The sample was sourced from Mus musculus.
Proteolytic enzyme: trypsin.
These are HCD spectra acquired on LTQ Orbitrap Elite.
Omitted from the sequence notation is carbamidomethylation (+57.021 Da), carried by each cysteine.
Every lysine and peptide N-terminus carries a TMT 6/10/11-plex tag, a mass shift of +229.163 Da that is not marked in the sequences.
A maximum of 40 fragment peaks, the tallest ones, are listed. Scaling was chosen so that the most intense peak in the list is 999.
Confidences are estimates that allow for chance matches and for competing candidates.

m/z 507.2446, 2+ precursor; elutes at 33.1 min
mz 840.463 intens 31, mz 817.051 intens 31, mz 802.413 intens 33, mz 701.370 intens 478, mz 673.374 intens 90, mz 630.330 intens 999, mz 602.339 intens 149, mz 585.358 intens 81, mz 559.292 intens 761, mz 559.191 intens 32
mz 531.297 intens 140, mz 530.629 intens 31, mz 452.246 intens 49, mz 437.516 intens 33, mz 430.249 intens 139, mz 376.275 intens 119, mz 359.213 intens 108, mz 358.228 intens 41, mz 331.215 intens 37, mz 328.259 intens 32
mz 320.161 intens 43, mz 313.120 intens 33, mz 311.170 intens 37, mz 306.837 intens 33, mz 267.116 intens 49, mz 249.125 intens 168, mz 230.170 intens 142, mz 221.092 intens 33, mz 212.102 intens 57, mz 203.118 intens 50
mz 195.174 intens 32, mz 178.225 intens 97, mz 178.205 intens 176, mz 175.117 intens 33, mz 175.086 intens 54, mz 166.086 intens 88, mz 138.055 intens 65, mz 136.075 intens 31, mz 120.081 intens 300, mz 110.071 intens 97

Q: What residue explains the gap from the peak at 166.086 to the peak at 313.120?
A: A difference of 147.034 is observed; it matches methionine (M) with oxidation, residue mass 147.035.

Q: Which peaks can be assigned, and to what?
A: 166.086 -> y1+; 313.120 -> y2+; 359.213 -> b1+; 430.249 -> b2+; 559.292 -> b3+; 630.330 -> b4+; 701.370 -> b5+; 249.125 -> y2-CH4SO+; 320.161 -> y3-CH4SO+; 331.215 -> a1+; 531.297 -> a3+; 602.339 -> a4+; 673.374 -> a5+; 120.081 -> immonium F; 230.170 -> intact tag

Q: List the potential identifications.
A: EAEAAM[+15.9949]F
Confidence: almost certain

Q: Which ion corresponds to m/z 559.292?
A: m/z 559.292 is labelled b3+, which refers to the first 3 residues (EAE), charge 1+.